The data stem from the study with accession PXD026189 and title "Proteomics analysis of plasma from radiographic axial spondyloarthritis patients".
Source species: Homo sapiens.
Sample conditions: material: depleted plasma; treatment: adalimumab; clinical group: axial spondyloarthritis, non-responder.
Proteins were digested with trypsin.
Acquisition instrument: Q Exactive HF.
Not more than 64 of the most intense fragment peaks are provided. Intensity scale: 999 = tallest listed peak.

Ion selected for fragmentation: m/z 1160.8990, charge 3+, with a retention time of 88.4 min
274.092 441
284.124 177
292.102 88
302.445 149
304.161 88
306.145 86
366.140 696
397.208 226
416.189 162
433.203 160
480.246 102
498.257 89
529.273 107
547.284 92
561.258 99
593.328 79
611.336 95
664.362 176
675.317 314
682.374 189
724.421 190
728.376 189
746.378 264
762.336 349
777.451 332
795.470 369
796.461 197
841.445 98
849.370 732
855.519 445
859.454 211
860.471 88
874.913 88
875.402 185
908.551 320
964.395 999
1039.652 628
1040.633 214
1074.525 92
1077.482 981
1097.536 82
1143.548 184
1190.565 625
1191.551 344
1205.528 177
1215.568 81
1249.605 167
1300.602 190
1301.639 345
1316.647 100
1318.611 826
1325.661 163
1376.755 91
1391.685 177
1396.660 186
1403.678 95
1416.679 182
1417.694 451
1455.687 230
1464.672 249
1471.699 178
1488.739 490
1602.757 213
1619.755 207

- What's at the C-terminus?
  That is arginine (R).

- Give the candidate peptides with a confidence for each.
  SFAAGIQALGGTNINDAM(ox)LMAVQLLDSSNQEER (prob. 95%)

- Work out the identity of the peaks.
  964.395 is y8; 1077.482 is y9; 1318.611 is y11; 849.370 is y7; 1190.565 is y10; 1488.739 is y13; 1417.694 is y12; 762.336 is y6; 675.317 is y5; 746.378 is b8; 1602.757 is y14-NH3; 859.454 is b9; 1619.755 is y14; 1300.602 is y11-H2O; 728.376 is b8-H2O; 1471.699 is y13-NH3; 416.189 is b5-H2O; 433.203 is y3; 529.273 is b6-H2O; 561.258 is y4; 841.445 is b9-H2O; 1403.678 is y26²⁺; 547.284 is b6; 304.161 is y2; 306.145 is b3